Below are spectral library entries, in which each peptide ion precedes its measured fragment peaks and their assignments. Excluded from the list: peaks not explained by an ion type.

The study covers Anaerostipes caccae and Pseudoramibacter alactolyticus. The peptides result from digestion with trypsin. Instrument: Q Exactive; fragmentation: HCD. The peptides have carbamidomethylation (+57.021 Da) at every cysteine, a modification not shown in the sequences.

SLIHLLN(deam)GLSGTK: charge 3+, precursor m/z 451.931
173.129  999 <a2>, 251.150  498 <internal-IH>, 110.072  410 <H immonium>, 392.213  335 <y4>, 677.346  326 <y7>,
520.792  256 <y10^2>, 903.516  251 <y9>, 129.102  244 <y1-H2O>, 364.235  230 <internal-LIH>, 223.156  189 <internal-IH-CO>,
562.322  185 <y6>, 790.437  177 <y8>, 201.123  135 <b2>, 305.181  120 <y3>, 564.346  115 <b5>,
505.298  96 <y5>, 147.113  89 <y1>, 248.160  89 <y2>, 577.331  76 <y11^2>, 130.087  67 <y1-NH3>,
536.354  67 <a5>, 143.118  62 <internal-GL-CO>, 116.071  59 <y2-NH3^2>, 171.113  57 <internal-GL>, 660.326  46 <y7-NH3>,
511.784  43 <y10-H2O^2>
Match probability: 0.99

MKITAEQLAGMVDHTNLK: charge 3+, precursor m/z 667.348
1085.541  999 <y10>, 1014.505  946 <y9>, 214.155  640 <internal-QL-CO>, 727.371  522 <y6>, 260.141  452 <b2>,
187.144  423 <internal-IT-CO>, 373.228  377 <b3>, 543.278  308 <y10^2>, 215.139  297 <internal-IT>, 612.347  294 <y5>,
147.112  290 <y1>, 1198.622  276 <y11>, 826.444  275 <y7>, 475.290  273 <y4>, 957.481  269 <y8>,
802.411  263 <b7>, 1043.570  260 <b10>, 242.150  233 <internal-QL>, 814.417  213 <y15^2>, 870.950  211 <y16^2>,
1068.528  195 <y10-NH3>, 1326.674  182 <y12>, 197.128  177 <internal-IT-H2O>, 430.195  172 <internal-TAEQ>, 258.108  153 <internal-EQ>,
655.334  153 <y12-NH3^2>, 201.086  137 <internal-AE>, 260.196  128 <y2>, 374.239  127 <y3>, 173.092  125 <internal-TA>,
329.147  121 <internal-AEQ>
Match probability: 0.99

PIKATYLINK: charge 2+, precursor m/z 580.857
86.097  999 <L/I immonium>, 129.102  956 <y1-H2O>, 183.149  897 <a2>, 84.081  463 <K-NH3 immonium>, 950.569  379 <y8>,
261.156  365 <y2>, 822.470  270 <y7>, 147.113  240 <y1>, 211.145  234 <b2>, 130.087  170 <y1-NH3>,
475.783  155 <y8^2>, 136.076  149 <Y immonium>, 449.237  135 <internal-ATYL>, 787.464  126 <b7>, 374.239  108 <y3>,
751.426  104 <y6>, 244.130  91 <y2-NH3>, 318.144  91 <internal-ATY-H2O>, 650.382  90 <y5>, 339.238  82 <b3>,
378.201  80 <internal-TYL>, 487.322  78 <y4>, 336.155  78 <internal-ATY>, 410.276  69 <b4>, 532.327  69 <y9^2>,
674.379  67 <b6>, 200.139  64 <internal-KA>, 242.186  63 <internal-IK>, 87.056  62 <N immonium>, 173.092  62 <internal-AT>,
101.107  56 <K immonium>, 933.536  53 <y8-NH3>, 1063.634  51 <y9>, 900.559  48 <b8>, 341.218  47 <internal-LIN>
Match probability: 0.99